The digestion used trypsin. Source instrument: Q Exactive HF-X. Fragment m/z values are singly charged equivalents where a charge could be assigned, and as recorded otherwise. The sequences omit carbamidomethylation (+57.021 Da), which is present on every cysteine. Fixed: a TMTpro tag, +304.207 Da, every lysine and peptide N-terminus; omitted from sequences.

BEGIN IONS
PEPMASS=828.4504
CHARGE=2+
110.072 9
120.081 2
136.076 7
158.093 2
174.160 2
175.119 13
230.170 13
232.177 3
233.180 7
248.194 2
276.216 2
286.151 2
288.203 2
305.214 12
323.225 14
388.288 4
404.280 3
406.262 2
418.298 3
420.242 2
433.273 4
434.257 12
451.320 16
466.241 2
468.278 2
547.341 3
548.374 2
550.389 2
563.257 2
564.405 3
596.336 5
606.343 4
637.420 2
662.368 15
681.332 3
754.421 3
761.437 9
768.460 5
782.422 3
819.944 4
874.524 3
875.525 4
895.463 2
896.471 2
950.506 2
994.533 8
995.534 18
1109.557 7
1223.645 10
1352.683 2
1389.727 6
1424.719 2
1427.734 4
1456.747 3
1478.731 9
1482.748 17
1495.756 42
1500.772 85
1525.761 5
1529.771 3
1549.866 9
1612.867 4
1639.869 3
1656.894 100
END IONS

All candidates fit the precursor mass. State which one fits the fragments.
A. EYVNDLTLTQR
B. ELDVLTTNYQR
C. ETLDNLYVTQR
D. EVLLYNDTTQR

The answer is B. The counts of b and y ions that match are 2 for A, 11 for B, 2 for C and 2 for D.

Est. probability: 0.99
Peak assignments: immonium Y 136.08, y1-NH3 158.09, y1 175.12, y2-NH3 286.15, tag ion 305.21, a1 406.26, b1 434.26, y3 466.24, b2 547.34, y4-NH3 563.26, b3 662.37, y5 681.33, b4 761.44, precursor-NH3^2+ 819.94, b5 874.52, y7 895.46, y7 isotope 896.47, y8 994.53, y9 1109.56